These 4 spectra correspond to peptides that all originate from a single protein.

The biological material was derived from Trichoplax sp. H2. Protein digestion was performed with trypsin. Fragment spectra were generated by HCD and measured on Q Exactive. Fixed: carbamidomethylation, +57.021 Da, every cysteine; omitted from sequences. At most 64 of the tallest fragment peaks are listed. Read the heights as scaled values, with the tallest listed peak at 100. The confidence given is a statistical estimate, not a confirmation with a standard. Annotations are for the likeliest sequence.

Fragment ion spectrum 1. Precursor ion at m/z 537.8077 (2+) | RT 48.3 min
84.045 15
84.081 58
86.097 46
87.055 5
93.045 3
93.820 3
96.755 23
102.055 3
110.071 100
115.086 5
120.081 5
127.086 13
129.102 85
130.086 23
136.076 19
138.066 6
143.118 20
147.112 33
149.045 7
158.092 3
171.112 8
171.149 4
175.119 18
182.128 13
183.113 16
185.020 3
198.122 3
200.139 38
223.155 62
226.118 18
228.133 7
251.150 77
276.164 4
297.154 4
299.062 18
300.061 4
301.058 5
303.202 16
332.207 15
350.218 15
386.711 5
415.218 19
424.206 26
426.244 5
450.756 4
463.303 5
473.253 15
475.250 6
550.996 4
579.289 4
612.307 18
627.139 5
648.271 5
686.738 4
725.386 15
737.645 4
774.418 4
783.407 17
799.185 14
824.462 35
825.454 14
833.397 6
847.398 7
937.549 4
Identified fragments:
y_1 +K	147.112
y_3 +GV	303.202
y_5 +GD	475.250
y_6 +H	612.307
y_7 +I	725.386
y_8 +V	824.462
y_9 +L	937.549
b_2 +HL	251.150
b_3 +V	350.218
b_4 +I	463.303
b_7(2+) +HGD	386.711
b_8(2+) +G	415.218
y_1-H2O	129.102
y_1-NH3	130.086
b_3-H2O	332.207
a_2	223.155
immonium K-NH3	84.081
immonium L/I	86.097
immonium H	110.071
Match: HLVIHGDGVK (confident)

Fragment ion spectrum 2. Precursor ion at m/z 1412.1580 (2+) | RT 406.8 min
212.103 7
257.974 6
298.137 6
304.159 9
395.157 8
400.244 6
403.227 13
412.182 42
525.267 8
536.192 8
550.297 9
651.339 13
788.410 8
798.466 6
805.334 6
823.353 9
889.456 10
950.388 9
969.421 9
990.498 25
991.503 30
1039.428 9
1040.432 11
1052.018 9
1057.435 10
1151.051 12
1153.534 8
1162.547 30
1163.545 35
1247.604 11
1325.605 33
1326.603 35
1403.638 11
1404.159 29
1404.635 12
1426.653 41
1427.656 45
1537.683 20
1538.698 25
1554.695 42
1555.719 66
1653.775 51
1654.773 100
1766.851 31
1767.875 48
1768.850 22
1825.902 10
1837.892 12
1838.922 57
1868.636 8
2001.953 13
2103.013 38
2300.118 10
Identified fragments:
y_2 +ER	304.159
y_3 +V	403.227
y_4 +F	550.297
y_5 +T	651.339
y_6 +H	788.410
y_7 +T	889.456
y_8 +T	990.498
y_10 +GD	1162.547
y_11 +Y	1325.605
y_12 +T	1426.653
y_13 +Q	1554.695
y_14 +V	1653.775
y_15 +I	1766.851
y_16 +A	1837.892
b_5	536.192
b_8 +SVT	823.353
b_10 +YA	1057.435
y_13-NH3	1537.683
b_8-H2O	805.334
b_10-H2O	1039.428
parent-NH3(2+)	1403.638
y_8 M+1	991.503
b_10-H2O M+1	1040.432
y_10 M+1	1163.545
y_11 M+1	1326.603
y_12 M+1	1427.656
y_13-NH3 M+1	1538.698
y_14 M+1	1654.773
Match: SDEFGSVTYAIVQTYGDTTHTFVER (confident)

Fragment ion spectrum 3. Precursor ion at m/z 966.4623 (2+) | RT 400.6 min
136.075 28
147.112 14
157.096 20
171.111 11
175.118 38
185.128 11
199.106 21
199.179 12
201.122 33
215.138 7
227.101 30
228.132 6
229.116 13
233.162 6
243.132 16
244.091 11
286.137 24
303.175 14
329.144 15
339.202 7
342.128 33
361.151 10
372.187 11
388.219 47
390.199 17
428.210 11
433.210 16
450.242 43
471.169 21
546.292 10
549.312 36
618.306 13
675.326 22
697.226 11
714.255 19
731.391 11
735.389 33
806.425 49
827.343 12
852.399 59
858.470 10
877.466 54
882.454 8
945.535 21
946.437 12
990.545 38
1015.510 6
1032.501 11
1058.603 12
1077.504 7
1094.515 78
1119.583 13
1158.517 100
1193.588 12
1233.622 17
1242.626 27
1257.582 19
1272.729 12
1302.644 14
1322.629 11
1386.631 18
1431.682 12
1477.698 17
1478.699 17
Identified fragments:
y_1 +R	175.118
y_7	946.437
y_9 +PD	1158.517
y_10 +V	1257.582
y_11 +E	1386.631
b_2 +GV	157.096
b_3 +E	286.137
b_4 +F	433.210
b_5 +L	546.292
b_6 +E	675.326
y_9-CH4SO	1094.515
y_10-CH4SO	1193.588
y_11-CH4SO	1322.629
int(EFL-H2O)	372.187
int(EFL)	390.199
immonium Y	136.075
Match: GVEFLEVPDSYFNM[Oxidation]LR (confident)

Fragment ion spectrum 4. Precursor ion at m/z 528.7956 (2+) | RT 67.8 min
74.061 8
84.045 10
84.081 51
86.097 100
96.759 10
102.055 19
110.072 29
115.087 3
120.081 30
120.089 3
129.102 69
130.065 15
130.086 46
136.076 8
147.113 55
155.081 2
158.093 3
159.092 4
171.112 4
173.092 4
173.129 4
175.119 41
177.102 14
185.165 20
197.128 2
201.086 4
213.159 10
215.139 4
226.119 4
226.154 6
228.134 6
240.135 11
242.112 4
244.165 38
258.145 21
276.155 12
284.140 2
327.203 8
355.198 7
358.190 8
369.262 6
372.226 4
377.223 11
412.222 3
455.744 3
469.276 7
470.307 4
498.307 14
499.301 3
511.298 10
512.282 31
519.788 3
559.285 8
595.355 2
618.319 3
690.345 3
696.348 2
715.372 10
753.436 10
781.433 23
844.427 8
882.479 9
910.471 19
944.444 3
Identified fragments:
y_1 +K	147.113
y_2 +E	276.155
y_4 +PW	559.285
y_6 +RE	844.427
b_2 +IV	213.159
b_3 +R	369.262
b_4 +E	498.307
b_5 +P	595.355
b_6 +W	781.433
b_7 +E	910.471
b_7(2+)	455.744
y_1-H2O	129.102
y_1-NH3	130.086
y_2-H2O	258.145
a_2	185.165
a_4	470.307
a_6	753.436
a_7	882.479
parent-H2O(2+)	519.788
immonium E-H2O	84.045
immonium K-NH3	84.081
immonium L/I	86.097
immonium E	102.055
immonium W	159.092
Match: IVREPWEK (confident)

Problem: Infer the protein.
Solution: 4-hydroxyphenylpyruvate dioxygenase (TRIADDRAFT_64341, B3SAN2, Trichoplax adhaerens).

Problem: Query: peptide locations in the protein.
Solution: HLVIHGDGVK (106-115), IVREPWEK (138-145), SDEFGSVTYAIVQTYGDTTHTFVER (146-170), GVEFLEVPDSYFNMLR (306-321).

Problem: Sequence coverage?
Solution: 15%, that is 59 of 403 residues.